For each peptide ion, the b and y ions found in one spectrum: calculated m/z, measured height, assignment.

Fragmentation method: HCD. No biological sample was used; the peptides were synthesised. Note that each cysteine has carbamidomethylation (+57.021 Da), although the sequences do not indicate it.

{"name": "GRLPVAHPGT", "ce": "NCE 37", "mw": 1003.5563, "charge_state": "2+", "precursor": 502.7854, "MZ": [120.066,177.087,214.130,274.140,327.214,339.682,366.219,411.199,414.746,424.267,443.256,523.335,594.372,678.357,731.431], "ab": [2,4,11,100,8,1,20,3,3,1,7,11,79,4,91], "ann": ["y1","y2","b2","y3","b3","y7 2+","b7 2+","y4","b8 2+","b4","b9 2+","b5","b6","y7","b7"]}

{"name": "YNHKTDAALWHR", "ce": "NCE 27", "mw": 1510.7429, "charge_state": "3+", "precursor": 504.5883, "MZ": [175.119,249.632,278.114,306.174,312.178,341.693,377.211,380.175,415.172,415.693,451.212,485.249,498.257,507.754,543.267,549.296,600.793,611.341,617.826,669.323,674.847,682.378,753.415,759.342,830.379,868.442,901.416,969.490,1014.500], "ab": [20,14,10,18,26,8,14,12,8,14,34,12,100,16,4,12,4,42,54,6,14,16,12,6,6,4,14,8,8], "ann": ["y1","y3 2+","b2","y4 2+","y2","y5 2+","y6 2+","b6 2+","b3","b7 2+","b8 2+","y8 2+","y3","b9 2+","b4","y9 2+","b10 2+","y4","y10 2+","b11 2+","y11 2+","y5","y6","b6","b7","y7","b8","y8","b9"]}

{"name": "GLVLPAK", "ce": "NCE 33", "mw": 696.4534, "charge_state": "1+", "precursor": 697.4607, "MZ": [147.113,171.113,218.150,270.181,315.203,383.265,428.287,480.318,527.355], "ab": [10,11,8,56,100,3,17,2,2], "ann": ["y1","b2","y2","b3","y3","b4","y4","b5","y5"]}

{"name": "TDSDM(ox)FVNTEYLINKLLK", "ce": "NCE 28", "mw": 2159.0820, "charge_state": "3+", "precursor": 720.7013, "MZ": [147.113,217.082,260.197,304.114,364.755,373.281,419.141,421.297,501.376,502.829,566.176,567.350,615.419,617.874,674.895,713.245,724.430,728.503,797.964,812.313,841.587,871.482,926.356,928.995,972.511,1004.650,1030.024,1133.693,1156.446,1234.741,1319.510,1348.783,1447.852,1594.920], "ab": [11,53,9,6,2,4,6,7,3,11,5,2,15,7,25,5,29,27,59,5,21,32,2,27,100,27,19,9,3,8,2,15,2,2], "ann": ["y1","b2","y2","b3","y6 2+","y3","b4","y7 2+","y4","y8 2+","b5","y9 2+","y5","y10 2+","y11 2+","b6","y12 2+","y6","y13 2+","b7","y7","y14 2+","b8","y15 2+","y16 2+","y8","y17 2+","y9","b10","y10","b11","y11","y12","y13"]}

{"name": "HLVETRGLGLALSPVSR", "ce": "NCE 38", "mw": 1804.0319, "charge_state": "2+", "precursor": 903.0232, "MZ": [175.119,251.150,262.151,350.219,458.272,479.261,545.304,574.333,630.875,663.896,674.391,729.425,736.410,777.952,834.494,899.531,1069.636,1147.658,1347.774], "ab": [61,100,6,28,28,17,6,22,6,72,17,17,17,17,17,22,44,11,17], "ann": ["y1","b2","y2","b3","y4","b4","y5","b11 2+","b12 2+","y13 2+","b13 2+","y7","b6","y15 2+","y16 2+","y9","y11","b11","b13"]}

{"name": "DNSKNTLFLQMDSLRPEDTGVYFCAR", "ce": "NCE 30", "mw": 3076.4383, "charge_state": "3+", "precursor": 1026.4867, "MZ": [175.119,230.077,246.156,317.109,445.204,553.255,559.247,660.295,716.318,735.843,773.379,792.385,835.901,872.408,882.441,893.415,920.447,958.935,973.456,995.489,1022.964,1033.531,1053.002,1079.506,1088.483,1153.041,1209.583,1260.107,1314.578,1317.128,1381.175,1407.657,1424.692], "ab": [14,28,2,16,7,2,22,14,5,9,10,3,79,3,5,16,2,26,57,3,41,5,5,57,7,100,47,55,22,83,7,2,2], "ann": ["y1","b2","y2","b3","b4","y4","b5","b6","y5","y12 2+","b7","y13 2+","y14 2+","y7","b15 2+","y15 2+","b8","y16 2+","y8","b17 2+","y17 2+","b9","b18 2+","y18 2+","y9","y19 2+","y20 2+","y21 2+","y11","y22 2+","y23 2+","b12","y24 2+"]}